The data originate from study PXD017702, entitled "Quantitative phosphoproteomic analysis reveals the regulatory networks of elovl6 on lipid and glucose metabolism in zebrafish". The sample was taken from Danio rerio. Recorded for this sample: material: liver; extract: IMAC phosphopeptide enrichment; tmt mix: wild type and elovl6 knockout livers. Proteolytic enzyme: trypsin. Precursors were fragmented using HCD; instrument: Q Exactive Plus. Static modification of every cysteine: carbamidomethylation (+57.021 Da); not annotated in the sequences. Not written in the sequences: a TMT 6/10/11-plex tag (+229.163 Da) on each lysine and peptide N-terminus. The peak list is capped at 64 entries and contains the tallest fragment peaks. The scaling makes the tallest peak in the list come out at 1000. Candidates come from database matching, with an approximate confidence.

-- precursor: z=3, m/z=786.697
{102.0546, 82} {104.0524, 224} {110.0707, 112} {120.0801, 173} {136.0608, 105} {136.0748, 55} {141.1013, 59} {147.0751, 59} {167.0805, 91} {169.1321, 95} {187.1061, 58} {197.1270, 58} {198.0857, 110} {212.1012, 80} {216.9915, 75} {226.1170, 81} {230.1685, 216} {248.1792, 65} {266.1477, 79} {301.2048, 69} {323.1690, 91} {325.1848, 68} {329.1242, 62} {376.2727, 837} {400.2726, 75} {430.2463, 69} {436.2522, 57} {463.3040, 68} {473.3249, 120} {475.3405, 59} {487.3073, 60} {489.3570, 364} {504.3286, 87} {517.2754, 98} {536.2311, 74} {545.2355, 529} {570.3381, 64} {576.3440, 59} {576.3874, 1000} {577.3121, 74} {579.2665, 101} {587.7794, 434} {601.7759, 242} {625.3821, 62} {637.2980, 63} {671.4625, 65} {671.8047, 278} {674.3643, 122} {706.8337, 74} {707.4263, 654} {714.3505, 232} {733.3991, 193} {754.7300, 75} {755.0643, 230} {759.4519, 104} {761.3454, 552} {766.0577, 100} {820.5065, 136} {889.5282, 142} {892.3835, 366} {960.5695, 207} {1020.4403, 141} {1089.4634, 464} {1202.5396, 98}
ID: ATDEDMQS[+79.9663]LAS[+79.9663]LMSLK, very strong
PTMs: phosphorylation on S8 and phosphorylation on S11; Monoisotopic mass: 2357.0703 Da; Intensity explained: 52%; Measured neutral mass: 2357.069 Da; Stretches of unproven order: T2-D3, E4-D5, S8-S11
Matched peaks:
| m/z | ion |
|---|---|
| 376.2727 | y1 |
| 489.3570 | y2 |
| 576.3874 | y3 |
| 707.4263 | y4 |
| 820.5065 | y5 |
| 301.2048 | b1 |
| 517.2754 | b3 |
| 761.3454 | b5 |
| 892.3835 | b6 |
| 1020.4403 | b7 |
| 889.5282 | y6-98 |
| 960.5695 | y7-98 |
| 577.3121 | y8-18^2 |
| 1089.4634 | b8-98 |
| 1202.5396 | b9-98 |
| 102.0546 | immonium E |
| 104.0524 | immonium M |
| 230.1685 | whole tag |